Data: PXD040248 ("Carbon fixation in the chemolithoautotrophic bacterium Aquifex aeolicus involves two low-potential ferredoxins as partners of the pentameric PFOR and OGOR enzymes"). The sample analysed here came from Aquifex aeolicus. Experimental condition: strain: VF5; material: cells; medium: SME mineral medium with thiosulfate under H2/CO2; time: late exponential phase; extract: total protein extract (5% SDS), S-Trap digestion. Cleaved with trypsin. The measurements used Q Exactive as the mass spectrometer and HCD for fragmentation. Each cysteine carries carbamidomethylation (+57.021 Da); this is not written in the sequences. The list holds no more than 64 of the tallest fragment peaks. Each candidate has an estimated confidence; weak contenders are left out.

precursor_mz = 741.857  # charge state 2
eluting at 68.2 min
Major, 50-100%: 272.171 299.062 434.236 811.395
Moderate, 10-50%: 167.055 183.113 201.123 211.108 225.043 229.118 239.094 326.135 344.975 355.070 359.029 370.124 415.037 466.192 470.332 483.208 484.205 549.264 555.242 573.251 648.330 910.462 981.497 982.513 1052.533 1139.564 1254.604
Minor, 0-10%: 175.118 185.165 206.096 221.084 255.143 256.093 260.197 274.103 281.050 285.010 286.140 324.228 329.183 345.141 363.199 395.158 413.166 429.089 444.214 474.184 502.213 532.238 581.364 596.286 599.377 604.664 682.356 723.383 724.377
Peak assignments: 175.118 [y1]; 363.199 [y3]; 434.236 [y4]; 549.264 [y5]; 648.330 [y6]; 811.395 [y7]; 910.462 [y8]; 981.497 [y9]; 1052.533 [y10]; 1139.564 [y11]; 1254.604 [y12]; 229.118 [b2]; 502.213 [b5]; 573.251 [b6]; 532.238 [y5-NH3]; 211.108 [b2-H2O]; 326.135 [b3-H2O]; 413.166 [b4-H2O]; 484.205 [b5-H2O]; 555.242 [b6-H2O]; 201.123 [a2]; 256.093 [internal DSA-H2O]; 274.103 [internal DSA]; 286.140 [internal VN[Deamidated]A]; 329.183 [internal SAAV]; 345.141 [internal DSAA]
Proposed peptide: EVDSAAVYVN[Deamidated]ASTR
Match confidence: 0.99
Elemental formula: C62H99N17O25; Monoisotopic mass: 1481.6998 Da; Matched intensity: 51%; Cleavages seen: 11 of 13; From protein: Gamma-glutamyl phosphate reductase (proA, O67166); Species: Aquifex aeolicus; Measured neutral mass: 1481.699 Da; Residues whose order the peaks leave open: E1-V2, S12-T13